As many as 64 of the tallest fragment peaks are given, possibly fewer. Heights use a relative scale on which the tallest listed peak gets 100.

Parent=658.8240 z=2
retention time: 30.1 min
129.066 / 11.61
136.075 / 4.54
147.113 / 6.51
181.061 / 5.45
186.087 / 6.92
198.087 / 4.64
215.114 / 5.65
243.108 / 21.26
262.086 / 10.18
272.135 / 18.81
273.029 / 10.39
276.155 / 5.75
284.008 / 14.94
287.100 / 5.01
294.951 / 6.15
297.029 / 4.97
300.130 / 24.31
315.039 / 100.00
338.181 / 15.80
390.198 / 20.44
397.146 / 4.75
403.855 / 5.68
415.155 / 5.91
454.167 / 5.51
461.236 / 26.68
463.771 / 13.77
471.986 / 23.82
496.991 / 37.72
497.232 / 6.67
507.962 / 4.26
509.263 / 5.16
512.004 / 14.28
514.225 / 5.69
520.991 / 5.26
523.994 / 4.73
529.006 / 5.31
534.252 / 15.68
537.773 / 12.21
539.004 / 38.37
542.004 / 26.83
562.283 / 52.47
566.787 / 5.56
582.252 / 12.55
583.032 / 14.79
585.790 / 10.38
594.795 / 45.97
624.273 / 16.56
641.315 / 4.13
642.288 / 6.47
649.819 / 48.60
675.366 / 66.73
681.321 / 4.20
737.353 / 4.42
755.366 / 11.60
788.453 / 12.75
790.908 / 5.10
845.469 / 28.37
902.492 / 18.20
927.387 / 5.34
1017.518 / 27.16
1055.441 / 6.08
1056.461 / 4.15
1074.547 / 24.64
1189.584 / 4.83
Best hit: GAGGGDGGILTANEK [secure, 99%]
PTMs: none
Formula: C53H89N17O22
Calculated monoisotopic mass: 1315.6368 Da
Matched intensity: 55%
Bond coverage: 13 of 14
Organism: Homo sapiens
Precursor neutral mass: 1315.633 Da
Order taken from the database: G1-A2
Ion assignments: b2 at 129.066, y1 at 147.113, b3 at 186.087, a4 at 215.114, b4 at 243.108, a5 at 272.135, y2 at 276.155, internal-GGGD at 287.100, b5 at 300.130, y3 at 390.198, b6-H2O at 397.146, b6 at 415.155, b7-H2O at 454.167, y4 at 461.236, y10^2+ at 509.263, y11^2+ at 537.773, y5 at 562.283, y13-H2O^2+ at 585.790, y13^2+ at 594.795, b9-H2O at 624.273, b9 at 642.288, prec-H2O^2+ at 649.819, y6 at 675.366, b10-H2O at 737.353, b10 at 755.366, y7 at 788.453, y8 at 845.469, y9 at 902.492, y10 at 1017.518, y11 at 1074.547

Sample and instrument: The sample was prepared from Homo sapiens. Fragmentation type: HCD.